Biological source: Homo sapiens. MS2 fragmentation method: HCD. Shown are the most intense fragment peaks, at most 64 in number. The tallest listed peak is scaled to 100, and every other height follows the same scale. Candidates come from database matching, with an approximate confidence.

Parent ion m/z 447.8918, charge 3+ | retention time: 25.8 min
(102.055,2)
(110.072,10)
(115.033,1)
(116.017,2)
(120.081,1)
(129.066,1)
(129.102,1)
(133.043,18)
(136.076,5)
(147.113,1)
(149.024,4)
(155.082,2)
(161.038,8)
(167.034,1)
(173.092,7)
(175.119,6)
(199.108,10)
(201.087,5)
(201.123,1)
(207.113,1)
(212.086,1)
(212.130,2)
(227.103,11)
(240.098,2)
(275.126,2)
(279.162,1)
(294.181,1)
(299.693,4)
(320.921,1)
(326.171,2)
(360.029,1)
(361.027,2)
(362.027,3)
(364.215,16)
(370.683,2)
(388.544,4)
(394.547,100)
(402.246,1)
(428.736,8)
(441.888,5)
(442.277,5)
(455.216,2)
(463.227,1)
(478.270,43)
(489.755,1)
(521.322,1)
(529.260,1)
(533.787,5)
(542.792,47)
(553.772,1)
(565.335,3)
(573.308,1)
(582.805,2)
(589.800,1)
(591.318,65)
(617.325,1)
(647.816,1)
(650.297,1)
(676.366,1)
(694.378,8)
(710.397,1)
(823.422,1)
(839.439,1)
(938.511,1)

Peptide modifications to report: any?
Yes, the following: carbamidomethylation on C1.

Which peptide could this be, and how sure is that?
C[+57.0215]PEVEERPVAR
Certainty: 0.99

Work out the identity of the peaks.
  394.547 y10(3+)
  591.318 y10(2+)
  542.792 y9(2+)
  478.270 y8(2+)
  133.043 a1
  364.215 y6(2+)
  227.103 PE internal
  199.108 PE-CO internal
  428.736 y7(2+)
  175.119 y1
  533.787 y9-H2O(2+)
  441.888 parent-H2O(3+)
  442.277 y4
  299.693 y5(2+)
  582.805 y10-NH3(2+)
  455.216 PEVE internal
  326.171 PEV internal
  102.055 E immonium
  839.439 y7-NH3
  710.397 y6-NH3
  938.511 y8-NH3